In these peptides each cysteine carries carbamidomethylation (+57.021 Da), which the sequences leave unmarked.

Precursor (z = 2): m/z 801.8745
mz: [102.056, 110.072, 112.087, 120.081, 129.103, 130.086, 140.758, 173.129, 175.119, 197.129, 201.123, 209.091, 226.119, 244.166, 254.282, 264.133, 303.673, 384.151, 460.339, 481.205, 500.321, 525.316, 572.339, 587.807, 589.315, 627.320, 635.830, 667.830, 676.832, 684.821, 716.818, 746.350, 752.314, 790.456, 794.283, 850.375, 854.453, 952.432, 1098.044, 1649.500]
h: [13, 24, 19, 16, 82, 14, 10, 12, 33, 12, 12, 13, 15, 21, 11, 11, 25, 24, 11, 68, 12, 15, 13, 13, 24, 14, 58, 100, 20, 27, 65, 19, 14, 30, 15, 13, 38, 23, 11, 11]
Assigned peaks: no assignments
Candidate: unassigned
Measured neutral mass: 1601.734 Da

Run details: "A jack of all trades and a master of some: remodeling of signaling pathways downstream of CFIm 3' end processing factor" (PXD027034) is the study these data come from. The sample is from Homo sapiens. Recorded for this sample: material: cultured cells (cell line). Recorded on Q Exactive HF.